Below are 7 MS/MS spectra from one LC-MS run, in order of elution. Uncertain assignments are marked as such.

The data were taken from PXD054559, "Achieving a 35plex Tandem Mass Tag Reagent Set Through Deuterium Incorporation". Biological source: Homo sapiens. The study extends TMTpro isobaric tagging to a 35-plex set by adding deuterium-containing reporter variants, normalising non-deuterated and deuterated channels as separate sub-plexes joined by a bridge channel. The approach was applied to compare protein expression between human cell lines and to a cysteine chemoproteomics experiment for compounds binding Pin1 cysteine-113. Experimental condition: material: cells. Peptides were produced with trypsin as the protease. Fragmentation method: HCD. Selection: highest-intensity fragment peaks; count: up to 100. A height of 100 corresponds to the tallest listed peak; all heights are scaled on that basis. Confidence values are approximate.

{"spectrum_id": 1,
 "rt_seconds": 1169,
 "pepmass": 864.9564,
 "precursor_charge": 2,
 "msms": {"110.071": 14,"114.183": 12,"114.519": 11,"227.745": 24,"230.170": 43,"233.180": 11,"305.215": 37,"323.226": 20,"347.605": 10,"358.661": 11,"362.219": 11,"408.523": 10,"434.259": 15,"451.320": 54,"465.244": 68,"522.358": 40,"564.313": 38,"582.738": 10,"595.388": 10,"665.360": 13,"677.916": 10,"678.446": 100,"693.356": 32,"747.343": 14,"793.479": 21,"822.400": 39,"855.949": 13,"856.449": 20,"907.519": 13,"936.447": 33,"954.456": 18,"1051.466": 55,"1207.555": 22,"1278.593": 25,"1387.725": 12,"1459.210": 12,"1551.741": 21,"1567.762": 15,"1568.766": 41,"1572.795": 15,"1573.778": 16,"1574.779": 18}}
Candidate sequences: {"[+304.2071]-C[+57.0215]VEENN[+0.9840]GVAK[+304.2071]": "99%"}
Taxon: Homo sapiens
Observed mass: 1727.898 Da
Fragment assignments: 305.215 [intact tag], 451.320 [y1+], 465.244 [b1+], 522.358 [y2+], 564.313 [b2+], 665.360 [a3+], 678.446 [y4+], 693.356 [b3+], 793.479 [y5+], 822.400 [b4+], 855.949 [precursor-H2O++], 856.449 [precursor-NH3++], 907.519 [y6+], 936.447 [b5+], 1051.466 [b6+], 1207.555 [b8+], 1278.593 [b9+]

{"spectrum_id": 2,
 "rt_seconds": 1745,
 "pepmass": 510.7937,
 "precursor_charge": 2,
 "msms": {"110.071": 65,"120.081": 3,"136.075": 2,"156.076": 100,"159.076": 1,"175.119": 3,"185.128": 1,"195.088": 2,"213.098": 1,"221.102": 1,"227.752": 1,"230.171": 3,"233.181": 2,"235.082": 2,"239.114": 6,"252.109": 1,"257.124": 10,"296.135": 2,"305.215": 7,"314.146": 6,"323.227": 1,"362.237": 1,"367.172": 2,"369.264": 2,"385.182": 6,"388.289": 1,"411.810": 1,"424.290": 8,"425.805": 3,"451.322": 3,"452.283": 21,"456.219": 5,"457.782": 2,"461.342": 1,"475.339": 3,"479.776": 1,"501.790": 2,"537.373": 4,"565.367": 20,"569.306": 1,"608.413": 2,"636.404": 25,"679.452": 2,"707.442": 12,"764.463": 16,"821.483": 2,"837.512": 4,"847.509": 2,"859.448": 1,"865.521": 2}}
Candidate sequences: {"[+304.2071]-FLAAGTH": "99%"}
Observed mass: 1019.573 Da
Fragment assignments: 110.071 [H immonium], 120.081 [F immonium], 156.076 [y1+], 159.076 [internal-GT], 185.128 [internal-LA], 239.114 [y2-H2O+], 257.124 [y2+], 296.135 [y3-H2O+], 305.215 [intact tag], 314.146 [y3+], 367.172 [y4-H2O+], 385.182 [y4+], 424.290 [a1+], 452.283 [b1+], 456.219 [y5+], 501.790 [precursor-H2O++], 537.373 [a2+], 565.367 [b2+], 569.306 [y6+], 608.413 [a3+], 636.404 [b3+], 707.442 [b4+], 764.463 [b5+]

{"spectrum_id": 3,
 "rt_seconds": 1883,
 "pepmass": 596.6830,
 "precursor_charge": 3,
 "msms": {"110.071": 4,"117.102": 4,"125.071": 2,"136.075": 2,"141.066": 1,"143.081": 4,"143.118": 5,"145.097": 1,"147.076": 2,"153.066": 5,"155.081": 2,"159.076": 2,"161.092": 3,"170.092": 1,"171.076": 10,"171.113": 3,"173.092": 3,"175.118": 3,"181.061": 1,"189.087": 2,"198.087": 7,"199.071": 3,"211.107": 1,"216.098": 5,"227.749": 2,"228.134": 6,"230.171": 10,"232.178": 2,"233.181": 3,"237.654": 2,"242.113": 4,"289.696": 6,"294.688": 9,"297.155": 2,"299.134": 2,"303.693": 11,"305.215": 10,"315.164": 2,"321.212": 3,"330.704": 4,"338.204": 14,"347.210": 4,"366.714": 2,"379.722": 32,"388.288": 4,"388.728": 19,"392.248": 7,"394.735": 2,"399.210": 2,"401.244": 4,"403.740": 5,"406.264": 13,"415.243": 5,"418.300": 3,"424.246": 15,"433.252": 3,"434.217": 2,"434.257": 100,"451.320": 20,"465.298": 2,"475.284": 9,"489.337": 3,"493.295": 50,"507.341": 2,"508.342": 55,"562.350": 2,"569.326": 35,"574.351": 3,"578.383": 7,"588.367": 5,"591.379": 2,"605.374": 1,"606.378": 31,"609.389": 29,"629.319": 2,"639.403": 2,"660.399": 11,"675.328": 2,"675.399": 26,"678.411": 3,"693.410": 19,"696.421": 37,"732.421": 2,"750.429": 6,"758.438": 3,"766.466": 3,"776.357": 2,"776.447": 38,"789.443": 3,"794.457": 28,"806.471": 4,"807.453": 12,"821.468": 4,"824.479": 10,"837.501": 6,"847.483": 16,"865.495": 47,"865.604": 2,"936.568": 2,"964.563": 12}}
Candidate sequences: {"[+304.2071]-STISTAVQSTGK[+304.2071]": "99%"}
Taxon: Homo sapiens
Observed mass: 1787.027 Da
Fragment assignments: 141.066 [internal-TG-H2O], 143.118 [internal-AV-CO], 145.097 [internal-TA-CO], 155.081 [internal-TA-H2O], 159.076 [internal-TG], 161.092 [internal-ST-CO], 171.076 [internal-ST-H2O], 171.113 [internal-AV], 173.092 [internal-TA], 189.087 [internal-ST], 198.087 [internal-QS-H2O], 216.098 [internal-QS], 228.134 [internal-VQ], 297.155 [internal-VQS-H2O], 305.215 [intact tag], 315.164 [internal-VQS], 392.248 [b1+], 403.740 [y5-H2O++], 451.320 [y1+], 465.298 [a2+], 475.284 [b2-H2O+], 493.295 [b2+], 508.342 [y2+], 578.383 [a3+], 588.367 [b3-H2O+], 591.379 [y3-H2O+], 606.378 [b3+], 609.389 [y3+], 675.399 [b4-H2O+], 678.411 [y4-H2O+], 693.410 [b4+], 696.421 [y4+], 766.466 [a5+], 776.447 [b5-H2O+], 794.457 [b5+], 806.471 [y5-H2O+], 807.453 [y5-NH3+], 824.479 [y5+], 837.501 [a6+], 847.483 [b6-H2O+], 865.495 [b6+], 936.568 [a7+], 964.563 [b7+]

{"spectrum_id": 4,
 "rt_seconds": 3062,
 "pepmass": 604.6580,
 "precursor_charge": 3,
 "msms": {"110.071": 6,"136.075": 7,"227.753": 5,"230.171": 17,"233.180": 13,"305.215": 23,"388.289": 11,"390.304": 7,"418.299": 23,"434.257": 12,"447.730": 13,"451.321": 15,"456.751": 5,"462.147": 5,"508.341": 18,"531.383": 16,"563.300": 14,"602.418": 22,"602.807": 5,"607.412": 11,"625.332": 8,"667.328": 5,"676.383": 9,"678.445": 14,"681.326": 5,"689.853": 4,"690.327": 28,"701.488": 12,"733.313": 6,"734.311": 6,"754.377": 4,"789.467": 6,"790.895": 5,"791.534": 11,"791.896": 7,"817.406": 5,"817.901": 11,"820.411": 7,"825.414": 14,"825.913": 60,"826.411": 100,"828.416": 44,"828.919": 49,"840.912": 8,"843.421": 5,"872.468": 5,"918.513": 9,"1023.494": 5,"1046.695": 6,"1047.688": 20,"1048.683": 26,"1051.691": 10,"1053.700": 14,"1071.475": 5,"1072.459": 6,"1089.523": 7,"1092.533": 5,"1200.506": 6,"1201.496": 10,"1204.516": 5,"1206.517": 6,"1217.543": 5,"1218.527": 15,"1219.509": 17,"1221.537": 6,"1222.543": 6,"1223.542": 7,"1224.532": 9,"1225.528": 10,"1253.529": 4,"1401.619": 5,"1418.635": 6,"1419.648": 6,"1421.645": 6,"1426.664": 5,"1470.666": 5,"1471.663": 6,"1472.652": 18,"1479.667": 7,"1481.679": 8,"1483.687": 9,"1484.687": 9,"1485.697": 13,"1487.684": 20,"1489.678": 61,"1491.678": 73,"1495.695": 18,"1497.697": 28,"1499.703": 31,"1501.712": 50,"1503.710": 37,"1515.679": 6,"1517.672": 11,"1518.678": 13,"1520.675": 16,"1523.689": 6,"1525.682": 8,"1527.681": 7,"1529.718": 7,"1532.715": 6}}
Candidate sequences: {"[+304.2071]-EELLEYEEK[+304.2071] and a sodium ion in place of a proton (+21.982 Da), position not fixed by the fragments": "40%"}
Observed mass: 1810.952 Da
Fragment assignments: 136.075 [Y immonium], 305.215 [intact tag], 434.257 [b1+], 447.730 [y4++], 451.321 [y1+], 563.300 [b2+], 625.332 [y7++], 676.383 [b3+], 689.853 [y8++], 789.467 [b4+], 918.513 [b5+], 1023.494 [y5+]

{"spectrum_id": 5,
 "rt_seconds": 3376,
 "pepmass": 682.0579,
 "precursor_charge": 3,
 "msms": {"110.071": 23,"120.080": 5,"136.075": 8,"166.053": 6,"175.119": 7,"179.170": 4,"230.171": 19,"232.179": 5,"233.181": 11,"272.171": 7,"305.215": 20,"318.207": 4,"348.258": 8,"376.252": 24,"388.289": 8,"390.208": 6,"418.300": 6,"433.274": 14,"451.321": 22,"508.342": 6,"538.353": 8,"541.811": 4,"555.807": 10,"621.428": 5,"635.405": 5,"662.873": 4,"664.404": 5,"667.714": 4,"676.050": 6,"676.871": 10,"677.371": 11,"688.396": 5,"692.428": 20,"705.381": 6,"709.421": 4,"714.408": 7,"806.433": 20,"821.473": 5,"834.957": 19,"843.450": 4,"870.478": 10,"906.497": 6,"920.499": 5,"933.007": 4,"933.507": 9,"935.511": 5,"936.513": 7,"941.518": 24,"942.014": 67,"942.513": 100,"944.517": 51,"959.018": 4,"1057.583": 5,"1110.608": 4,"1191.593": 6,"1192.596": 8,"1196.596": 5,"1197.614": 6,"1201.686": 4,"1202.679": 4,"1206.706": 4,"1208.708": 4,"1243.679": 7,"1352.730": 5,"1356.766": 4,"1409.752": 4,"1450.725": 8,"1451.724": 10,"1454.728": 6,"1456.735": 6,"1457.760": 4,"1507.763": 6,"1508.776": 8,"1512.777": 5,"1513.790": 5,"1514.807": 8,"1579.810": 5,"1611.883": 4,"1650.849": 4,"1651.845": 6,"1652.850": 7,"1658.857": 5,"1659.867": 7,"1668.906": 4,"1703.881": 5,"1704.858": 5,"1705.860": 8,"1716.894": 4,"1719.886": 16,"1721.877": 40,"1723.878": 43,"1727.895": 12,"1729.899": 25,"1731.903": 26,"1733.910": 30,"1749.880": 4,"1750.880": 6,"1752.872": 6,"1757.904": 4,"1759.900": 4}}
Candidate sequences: {"[+304.2071]-AGPGTLSVTIEGPSK[+304.2071] plus a sodium ion in place of a proton (+21.982 Da), site not determined": "90%"}
Taxon: Homo sapiens
Observed mass: 2043.152 Da
Fragment assignments: 305.215 [intact tag], 318.207 [y3++], 348.258 [a1+], 376.252 [b1+], 433.274 [b2+], 451.321 [y1+], 538.353 [y2+], 635.405 [y3+], 676.050 [precursor-H2O+++], 688.396 [b5+], 692.428 [y4+], 834.957 [y14++], 843.450 [y5+], 1057.583 [y7+], 1243.679 [y9+], 1352.730 [b11+], 1356.766 [y10+], 1409.752 [b12+], 1611.883 [y13+], 1668.906 [y14+]

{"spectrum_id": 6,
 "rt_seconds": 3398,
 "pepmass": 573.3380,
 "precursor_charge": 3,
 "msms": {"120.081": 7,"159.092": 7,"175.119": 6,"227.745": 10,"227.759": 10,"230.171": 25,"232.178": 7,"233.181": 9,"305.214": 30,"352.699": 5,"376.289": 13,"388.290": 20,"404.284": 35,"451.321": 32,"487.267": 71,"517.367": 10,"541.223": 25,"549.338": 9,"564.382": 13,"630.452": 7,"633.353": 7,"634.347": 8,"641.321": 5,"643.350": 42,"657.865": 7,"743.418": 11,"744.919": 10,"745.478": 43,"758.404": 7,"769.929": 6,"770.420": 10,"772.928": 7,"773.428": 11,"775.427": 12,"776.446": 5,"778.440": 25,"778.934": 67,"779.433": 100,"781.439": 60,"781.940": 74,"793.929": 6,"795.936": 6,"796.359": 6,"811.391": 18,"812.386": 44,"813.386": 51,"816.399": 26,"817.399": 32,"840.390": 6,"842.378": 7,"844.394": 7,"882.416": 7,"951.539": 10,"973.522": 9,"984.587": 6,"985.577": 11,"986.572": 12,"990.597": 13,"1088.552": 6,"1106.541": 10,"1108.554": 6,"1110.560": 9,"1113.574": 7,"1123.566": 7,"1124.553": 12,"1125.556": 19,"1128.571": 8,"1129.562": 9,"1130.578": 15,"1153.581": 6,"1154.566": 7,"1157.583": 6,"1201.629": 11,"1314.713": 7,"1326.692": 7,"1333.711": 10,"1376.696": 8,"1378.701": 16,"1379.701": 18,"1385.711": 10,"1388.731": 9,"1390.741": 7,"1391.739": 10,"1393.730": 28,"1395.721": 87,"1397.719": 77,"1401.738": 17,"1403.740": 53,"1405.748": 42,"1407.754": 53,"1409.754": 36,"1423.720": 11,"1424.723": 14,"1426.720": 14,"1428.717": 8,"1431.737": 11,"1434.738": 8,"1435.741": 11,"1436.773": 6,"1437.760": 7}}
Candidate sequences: unidentified
Observed mass: 1716.992 Da

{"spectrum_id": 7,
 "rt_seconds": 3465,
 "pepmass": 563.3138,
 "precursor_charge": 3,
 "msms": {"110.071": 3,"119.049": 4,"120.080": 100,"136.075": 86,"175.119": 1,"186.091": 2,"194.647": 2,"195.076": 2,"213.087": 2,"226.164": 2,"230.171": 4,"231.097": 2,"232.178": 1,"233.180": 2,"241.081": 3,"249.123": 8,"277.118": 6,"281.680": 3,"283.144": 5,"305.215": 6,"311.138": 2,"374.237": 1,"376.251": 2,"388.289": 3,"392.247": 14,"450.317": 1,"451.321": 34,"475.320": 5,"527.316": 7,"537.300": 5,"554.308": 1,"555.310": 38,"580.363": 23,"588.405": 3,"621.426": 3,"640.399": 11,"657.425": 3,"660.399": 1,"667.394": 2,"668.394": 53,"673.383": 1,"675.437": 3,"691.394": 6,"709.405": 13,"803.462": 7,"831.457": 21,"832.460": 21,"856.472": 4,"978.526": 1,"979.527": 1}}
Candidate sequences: {"[+304.2071]-SYLYFEEK[+304.2071] as its M+1 isotope": "99%"}
Taxon: Homo sapiens
Observed mass: 1686.920 Da (M+1 peak)
Fragment assignments: 120.080 [F immonium], 136.075 [Y immonium], 226.164 [y1++], 249.123 [internal-FE-CO], 277.118 [internal-FE], 281.680 [y2-H2O++], 283.144 [internal-YF-CO], 305.215 [intact tag], 311.138 [internal-YF], 392.247 [b1+], 451.321 [y1+], 527.316 [a2+], 537.300 [b2-H2O+], 555.310 [b2+], 580.363 [y2+], 640.399 [a3+], 668.394 [b3+], 691.394 [y3-H2O+], 709.405 [y3+], 803.462 [a4+], 831.457 [b4+], 832.460 [b4+ isotope], 856.472 [y4+], 978.526 [b5+], 979.527 [b5+ isotope]